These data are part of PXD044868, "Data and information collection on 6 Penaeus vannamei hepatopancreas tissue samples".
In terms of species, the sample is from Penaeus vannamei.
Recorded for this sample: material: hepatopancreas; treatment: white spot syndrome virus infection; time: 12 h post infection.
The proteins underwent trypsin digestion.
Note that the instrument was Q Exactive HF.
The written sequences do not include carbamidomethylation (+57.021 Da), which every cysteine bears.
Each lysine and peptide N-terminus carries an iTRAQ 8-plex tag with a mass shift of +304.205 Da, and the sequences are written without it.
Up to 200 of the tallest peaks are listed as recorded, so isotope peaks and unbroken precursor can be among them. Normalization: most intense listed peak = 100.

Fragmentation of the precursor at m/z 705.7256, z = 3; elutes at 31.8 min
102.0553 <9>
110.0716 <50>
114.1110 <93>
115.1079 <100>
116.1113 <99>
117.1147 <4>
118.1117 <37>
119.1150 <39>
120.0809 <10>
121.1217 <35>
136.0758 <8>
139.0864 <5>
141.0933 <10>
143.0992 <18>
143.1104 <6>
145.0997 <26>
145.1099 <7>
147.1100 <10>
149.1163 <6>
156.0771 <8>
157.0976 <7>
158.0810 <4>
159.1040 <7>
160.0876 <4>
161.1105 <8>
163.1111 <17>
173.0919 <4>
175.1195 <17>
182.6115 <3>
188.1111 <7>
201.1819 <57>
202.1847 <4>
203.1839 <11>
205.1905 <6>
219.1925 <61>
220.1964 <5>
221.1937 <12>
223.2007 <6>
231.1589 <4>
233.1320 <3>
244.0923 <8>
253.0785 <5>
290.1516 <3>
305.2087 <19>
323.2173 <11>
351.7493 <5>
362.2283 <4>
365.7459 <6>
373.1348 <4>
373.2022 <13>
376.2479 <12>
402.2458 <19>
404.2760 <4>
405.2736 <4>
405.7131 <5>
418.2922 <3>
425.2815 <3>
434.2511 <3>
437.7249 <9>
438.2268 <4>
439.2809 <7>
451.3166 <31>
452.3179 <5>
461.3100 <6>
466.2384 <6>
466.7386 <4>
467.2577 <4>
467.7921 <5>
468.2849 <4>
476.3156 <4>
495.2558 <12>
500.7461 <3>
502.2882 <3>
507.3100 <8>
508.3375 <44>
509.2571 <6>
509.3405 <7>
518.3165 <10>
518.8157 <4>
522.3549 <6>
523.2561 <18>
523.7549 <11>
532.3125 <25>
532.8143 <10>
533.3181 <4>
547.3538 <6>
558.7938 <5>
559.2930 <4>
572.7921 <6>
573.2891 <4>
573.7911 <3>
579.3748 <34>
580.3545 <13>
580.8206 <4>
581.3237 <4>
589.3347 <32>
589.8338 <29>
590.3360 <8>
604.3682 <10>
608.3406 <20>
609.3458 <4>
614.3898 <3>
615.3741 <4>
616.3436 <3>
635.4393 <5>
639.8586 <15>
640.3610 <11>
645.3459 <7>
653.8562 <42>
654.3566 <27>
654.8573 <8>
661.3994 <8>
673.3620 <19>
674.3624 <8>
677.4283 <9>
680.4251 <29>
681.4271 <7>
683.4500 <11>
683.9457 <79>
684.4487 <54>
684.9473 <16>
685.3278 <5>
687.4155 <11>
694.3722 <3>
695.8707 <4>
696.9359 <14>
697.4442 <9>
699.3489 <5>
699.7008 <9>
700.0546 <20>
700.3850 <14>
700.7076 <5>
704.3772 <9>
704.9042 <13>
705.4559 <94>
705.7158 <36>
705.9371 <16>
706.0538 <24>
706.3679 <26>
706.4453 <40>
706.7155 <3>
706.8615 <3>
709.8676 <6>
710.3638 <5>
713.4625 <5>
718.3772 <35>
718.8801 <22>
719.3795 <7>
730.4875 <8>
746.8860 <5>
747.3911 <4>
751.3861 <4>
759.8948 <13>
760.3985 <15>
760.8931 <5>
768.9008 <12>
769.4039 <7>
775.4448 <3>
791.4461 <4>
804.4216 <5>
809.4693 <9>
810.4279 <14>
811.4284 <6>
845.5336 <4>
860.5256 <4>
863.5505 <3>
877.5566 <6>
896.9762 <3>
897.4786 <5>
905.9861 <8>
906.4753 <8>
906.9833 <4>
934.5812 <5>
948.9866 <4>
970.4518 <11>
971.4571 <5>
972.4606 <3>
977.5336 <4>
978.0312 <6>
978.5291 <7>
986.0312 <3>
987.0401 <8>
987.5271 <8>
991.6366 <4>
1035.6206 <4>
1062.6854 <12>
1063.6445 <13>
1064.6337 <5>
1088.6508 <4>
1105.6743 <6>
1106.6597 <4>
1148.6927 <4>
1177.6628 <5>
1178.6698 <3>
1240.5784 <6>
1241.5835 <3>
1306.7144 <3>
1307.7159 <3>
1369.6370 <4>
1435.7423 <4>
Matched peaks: 451.3166 is y1 +K, 508.3375 is y2 +G, 579.3748 is y3 +A, 680.4251 is y4 +T, 809.4693 is y5 +E, 461.3100 is b1 +R, 231.1589 is b1 2+, 730.4875 is b4 +IGV, 365.7459 is b4 2+, 877.5566 is b5 +F, 439.2809 is b5 2+, 934.5812 is b6 +G, 467.7921 is b6 2+, 532.3125 is b7 2+ +E, 1177.6628 is b8 +N, 589.3347 is b8 2+, 1306.7144 is b9 +E, 653.8562 is b9 2+, 1435.7423 is b10 +E, 718.3772 is b10 2+, 768.9008 is b11 2+ +T, 804.4216 is b12 2+ +A, 614.3898 is b3-NH3, 713.4625 is b4-NH3, 860.5256 is b5-NH3, 580.8206 is b8-NH3 2+, 645.3459 is b9-NH3 2+, 709.8676 is b10-NH3 2+, 759.8948 is b11-H2O 2+, 700.0546 is parent-NH3 3+, 373.1348 is int. ENE, 102.0553 is Imm-E, 114.1110 is reporter, 115.1079 is reporter, 116.1113 is reporter, 117.1147 is reporter, 118.1117 is reporter, 119.1150 is reporter, 121.1217 is reporter, 452.3179 is y1 isotope, 509.3405 is y2 isotope, 532.8143 is b7 2+ isotope, 533.3181 is b7 2+ 2nd isotope, 581.3237 is b8-NH3 2+ isotope, 589.8338 is b8 2+ isotope, 590.3360 is b8 2+ 2nd isotope, 654.3566 is b9 2+ isotope, 654.8573 is b9 2+ 2nd isotope, 681.4271 is y4 isotope, 700.3850 is parent-NH3 3+ isotope, 710.3638 is b10-NH3 2+ isotope, 718.8801 is b10 2+ isotope, 719.3795 is b10 2+ 2nd isotope, 760.3985 is b11-H2O 2+ isotope, 760.8931 is b11-H2O 2+ 2nd isotope, 769.4039 is b11 2+ isotope, 1178.6698 is b8 isotope, 1307.7159 is b9 isotope
Call: RIGVFGENEETAGK (almost certain, 99%)
Modified residues: only the fixed ones; Molecular formula: C78[13C]14H151N25[15N]2O29; Mass error: -1.5 ppm; Matched intensity: 41%; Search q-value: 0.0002; Measured neutral mass: 2114.155 Da; Order not fixed by the main ion series: I2-V4